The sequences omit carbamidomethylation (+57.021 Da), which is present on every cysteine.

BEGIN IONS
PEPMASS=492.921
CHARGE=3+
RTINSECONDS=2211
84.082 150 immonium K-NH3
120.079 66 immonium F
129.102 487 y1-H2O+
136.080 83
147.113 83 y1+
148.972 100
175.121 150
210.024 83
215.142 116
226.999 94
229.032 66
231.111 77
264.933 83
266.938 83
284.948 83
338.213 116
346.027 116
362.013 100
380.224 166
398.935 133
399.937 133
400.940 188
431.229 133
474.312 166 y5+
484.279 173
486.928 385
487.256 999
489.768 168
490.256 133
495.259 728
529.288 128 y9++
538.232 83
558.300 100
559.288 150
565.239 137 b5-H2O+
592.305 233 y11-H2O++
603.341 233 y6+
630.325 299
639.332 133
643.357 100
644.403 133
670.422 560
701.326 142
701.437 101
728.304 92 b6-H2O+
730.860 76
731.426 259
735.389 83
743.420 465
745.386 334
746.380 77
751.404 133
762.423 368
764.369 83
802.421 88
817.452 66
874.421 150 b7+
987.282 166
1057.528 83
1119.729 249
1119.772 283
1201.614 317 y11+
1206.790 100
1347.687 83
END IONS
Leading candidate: QFSGYYKEAAGKK
Chance of being right: 90%
Also possible: none found
Modifications: none
Theoretical neutral mass: 1475.7409 Da
Matched intensity: 19%
Backbone bonds with an ion: 5 of 12
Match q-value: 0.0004
Measured neutral mass: 1475.741 Da

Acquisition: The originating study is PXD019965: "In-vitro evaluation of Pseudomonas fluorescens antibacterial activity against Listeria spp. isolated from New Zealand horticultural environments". Sample species: Pseudomonas fluorescens. Conditions of this sample: material: cells; medium: BHI broth; time: 24 h growth; extract: whole-cell lysate, tryptic digest. The proteins underwent trypsin digestion. Data were collected on TripleTOF 6600.